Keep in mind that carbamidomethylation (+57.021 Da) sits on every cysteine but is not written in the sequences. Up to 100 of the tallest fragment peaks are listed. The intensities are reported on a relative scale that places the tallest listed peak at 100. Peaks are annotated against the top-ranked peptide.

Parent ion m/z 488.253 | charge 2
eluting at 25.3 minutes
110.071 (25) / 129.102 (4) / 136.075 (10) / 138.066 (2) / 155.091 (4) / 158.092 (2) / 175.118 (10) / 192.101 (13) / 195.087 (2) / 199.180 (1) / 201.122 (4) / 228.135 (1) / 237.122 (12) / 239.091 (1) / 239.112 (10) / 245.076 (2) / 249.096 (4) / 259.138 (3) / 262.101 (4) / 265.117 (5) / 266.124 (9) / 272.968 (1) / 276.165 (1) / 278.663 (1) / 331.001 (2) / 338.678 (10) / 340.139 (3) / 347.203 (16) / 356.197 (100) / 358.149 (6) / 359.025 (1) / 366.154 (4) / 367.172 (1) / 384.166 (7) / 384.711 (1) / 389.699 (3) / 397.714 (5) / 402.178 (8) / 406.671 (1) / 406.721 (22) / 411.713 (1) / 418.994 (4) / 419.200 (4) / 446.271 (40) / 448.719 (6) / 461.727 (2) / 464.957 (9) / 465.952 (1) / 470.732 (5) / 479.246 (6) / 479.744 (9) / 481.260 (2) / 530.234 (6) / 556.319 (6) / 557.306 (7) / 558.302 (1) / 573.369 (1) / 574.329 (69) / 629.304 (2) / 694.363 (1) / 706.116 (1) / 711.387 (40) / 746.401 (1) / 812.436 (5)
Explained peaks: 175.118 -> y1 +R | 276.165 -> y2 +T | 347.203 -> y3 +A | 446.271 -> y4 +V | 574.329 -> y5 +Q | 711.387 -> y6 +H | 356.197 -> y6++ | 812.436 -> y7 +T | 406.721 -> y7++ | 265.117 -> b2 +YT | 402.178 -> b3 +H | 530.234 -> b4 +Q | 629.304 -> b5 +V | 158.092 -> y1-NH3 | 259.138 -> y2-NH3 | 556.319 -> y5-H2O | 557.306 -> y5-NH3 | 278.663 -> y5-H2O++ | 694.363 -> y6-NH3 | 397.714 -> y7-H2O++ | 384.166 -> b3-H2O | 237.122 -> a2 | 479.246 -> precursor-H2O++ | 479.744 -> precursor-NH3++ | 228.135 -> int. QV | 239.112 -> int. TH | 266.124 -> int. HQ | 367.172 -> int. THQ | 110.071 -> H immonium | 136.075 -> Y immonium
Proposed peptide: YTHQVATR, probability 0.99
Monoisotopic mass: 974.4934 Da | Explained intensity: 80% | Bond coverage: 7 of 7 | Protein: Cyclin-dependent kinase 20 (CDK20, Q8IZL9) | Protein positions: 160-167 | Organism: Homo sapiens | Observed mass: 974.491 Da | Residues the ladder does not order: none

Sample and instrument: Biological source: Homo sapiens. Fragmentation: HCD.